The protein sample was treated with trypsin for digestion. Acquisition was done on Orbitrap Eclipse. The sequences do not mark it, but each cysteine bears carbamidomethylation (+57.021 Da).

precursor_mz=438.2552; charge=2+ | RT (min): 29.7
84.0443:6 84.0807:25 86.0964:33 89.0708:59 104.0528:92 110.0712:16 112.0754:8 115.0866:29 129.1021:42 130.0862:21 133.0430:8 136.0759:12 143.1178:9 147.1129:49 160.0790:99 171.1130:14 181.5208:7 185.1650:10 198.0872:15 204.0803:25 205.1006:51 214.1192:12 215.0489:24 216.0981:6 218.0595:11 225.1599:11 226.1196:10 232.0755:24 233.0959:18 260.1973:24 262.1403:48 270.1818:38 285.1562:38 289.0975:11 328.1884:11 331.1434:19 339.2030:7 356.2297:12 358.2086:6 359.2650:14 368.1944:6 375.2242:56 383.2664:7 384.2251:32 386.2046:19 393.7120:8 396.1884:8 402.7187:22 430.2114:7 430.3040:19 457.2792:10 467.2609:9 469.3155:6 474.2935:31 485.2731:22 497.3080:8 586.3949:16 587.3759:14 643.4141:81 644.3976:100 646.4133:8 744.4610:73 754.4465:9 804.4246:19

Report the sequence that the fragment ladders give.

Precursor m/z 438.2552, charge 2+, neutral mass 874.496 Da.

The y series is read from the C-terminus and starts from water plus a proton (19.018):
y1 147.1129: +128.0951 = K
y2 260.1973: +113.0844 = L/I
y3 359.2650: +99.0677 = V
y4 430.3040: +71.0390 = A
y? 586.3949: +156.0909 = perhaps R, or G + V (order unknown)
y? 643.4141: +57.0192 = G
y? 744.4610: +101.0469 = T
From: last y ion; to: whole peptide (MH+); difference: 131.04 = M

So far the sequence reads MTG[156.0909 Da]AVLK, with masses in place of the unread parts. L is written for L/I.

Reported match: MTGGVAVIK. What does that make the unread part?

- GV: calculated 156.090, observed 156.0909
Peptide mass: 874.495 Da (calculated).

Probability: 99%
Marked peaks: 84.0807 = imm(K-NH3), 86.0964 = imm(L/I), 104.0528 = imm(M), 129.1021 = y1-H2O, 130.0862 = y1-NH3, 147.1129 = y1, 198.0872 = internal TGG-H2O, 205.1006 = a2, 214.1192 = internal GGV, 216.0981 = internal TGG, 233.0959 = b2, 260.1973 = y2, 270.1818 = internal VAV, 285.1562 = internal GGVA, 359.2650 = y3, 383.2664 = internal VAVI, 430.3040 = y4, 586.3949 = y6, 643.4141 = y7, 744.4610 = y8
Another precursor seems to contribute: ACGLVLDK (2+), giving 232.0755 = b2, 262.1403 = y2, 289.0975 = b3, 375.2242 = y3, 474.2935 = y4, 587.3759 = y5, 644.3976 = y6, 804.4246 = y7